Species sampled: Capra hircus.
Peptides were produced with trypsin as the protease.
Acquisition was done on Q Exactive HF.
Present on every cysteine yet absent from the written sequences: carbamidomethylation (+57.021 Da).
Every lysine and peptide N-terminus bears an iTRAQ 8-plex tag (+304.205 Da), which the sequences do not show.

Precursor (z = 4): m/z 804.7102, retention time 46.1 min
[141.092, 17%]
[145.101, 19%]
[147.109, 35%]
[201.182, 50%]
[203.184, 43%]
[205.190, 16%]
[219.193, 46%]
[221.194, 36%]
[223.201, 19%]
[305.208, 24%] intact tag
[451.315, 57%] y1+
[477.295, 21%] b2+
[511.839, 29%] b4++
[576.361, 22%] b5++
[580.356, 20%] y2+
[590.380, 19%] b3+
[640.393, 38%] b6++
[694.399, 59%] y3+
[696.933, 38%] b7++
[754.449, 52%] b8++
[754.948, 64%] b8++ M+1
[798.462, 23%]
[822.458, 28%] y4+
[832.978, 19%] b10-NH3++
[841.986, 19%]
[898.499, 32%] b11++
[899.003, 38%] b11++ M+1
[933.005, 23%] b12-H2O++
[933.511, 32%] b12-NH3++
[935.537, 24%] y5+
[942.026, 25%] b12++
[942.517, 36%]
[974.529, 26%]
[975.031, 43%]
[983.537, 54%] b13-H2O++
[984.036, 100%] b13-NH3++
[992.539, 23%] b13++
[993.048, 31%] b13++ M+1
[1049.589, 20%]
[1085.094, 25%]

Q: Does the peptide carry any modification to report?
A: No, nothing to report.

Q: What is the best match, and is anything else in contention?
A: TAIKEQLDSSNSTIAILQNEK [0.99]

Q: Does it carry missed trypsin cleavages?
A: Missed sites: 1, after K4.

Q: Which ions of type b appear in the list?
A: b2, b3, b4, b5, b6, b7, b8, b11, b12 and b13.